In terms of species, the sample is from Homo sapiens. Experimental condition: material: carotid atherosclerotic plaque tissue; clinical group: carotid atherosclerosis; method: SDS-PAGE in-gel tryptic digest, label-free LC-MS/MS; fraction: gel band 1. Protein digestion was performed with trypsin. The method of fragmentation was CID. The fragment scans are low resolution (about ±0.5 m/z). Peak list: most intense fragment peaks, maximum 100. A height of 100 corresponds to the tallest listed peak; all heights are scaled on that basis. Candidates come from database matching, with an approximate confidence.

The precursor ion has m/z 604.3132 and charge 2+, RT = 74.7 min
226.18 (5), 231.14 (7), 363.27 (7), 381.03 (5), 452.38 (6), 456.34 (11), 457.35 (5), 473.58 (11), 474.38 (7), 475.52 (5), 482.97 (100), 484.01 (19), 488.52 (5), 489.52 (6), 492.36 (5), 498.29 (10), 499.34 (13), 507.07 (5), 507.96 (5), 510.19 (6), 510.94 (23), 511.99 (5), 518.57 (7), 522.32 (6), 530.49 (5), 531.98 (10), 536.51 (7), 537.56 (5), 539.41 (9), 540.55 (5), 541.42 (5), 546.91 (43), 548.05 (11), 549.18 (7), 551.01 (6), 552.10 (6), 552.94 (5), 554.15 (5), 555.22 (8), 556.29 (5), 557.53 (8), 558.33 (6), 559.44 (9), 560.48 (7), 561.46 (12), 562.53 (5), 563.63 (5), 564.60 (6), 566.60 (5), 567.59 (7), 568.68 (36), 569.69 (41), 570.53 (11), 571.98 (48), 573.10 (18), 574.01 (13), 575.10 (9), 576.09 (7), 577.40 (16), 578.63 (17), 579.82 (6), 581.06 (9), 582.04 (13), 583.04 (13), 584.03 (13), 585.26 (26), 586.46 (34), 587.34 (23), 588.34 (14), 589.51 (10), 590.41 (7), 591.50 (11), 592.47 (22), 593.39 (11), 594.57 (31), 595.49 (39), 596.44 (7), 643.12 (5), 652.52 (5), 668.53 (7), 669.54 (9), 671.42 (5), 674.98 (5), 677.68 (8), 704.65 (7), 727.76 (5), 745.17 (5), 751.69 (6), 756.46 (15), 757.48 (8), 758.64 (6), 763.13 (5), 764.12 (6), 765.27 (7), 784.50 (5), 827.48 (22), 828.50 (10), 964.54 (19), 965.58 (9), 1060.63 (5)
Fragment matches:
y5: 669.54
y6 +S: 756.46
y7 +A: 827.48
y8 +H: 964.54
y8^2: 482.97
y9^2 +K: 546.91
b4: 452.38
b5 +S: 539.41
b2-H2O: 226.18
b3-H2O: 363.27
prec-H2O^2: 595.49
y6+i: 757.48
y7+i: 828.50
y8+i: 965.58
Call: DKHASFFSLR (0.99)
Modifications: none
Molecular formula: C55H82N16O15
Theoretical neutral mass: 1206.6146 Da
Mass error: -2.2 ppm
Explained intensity: 25%
Cleavages seen: 5 of 9
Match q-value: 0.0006
Protein's organism: Homo sapiens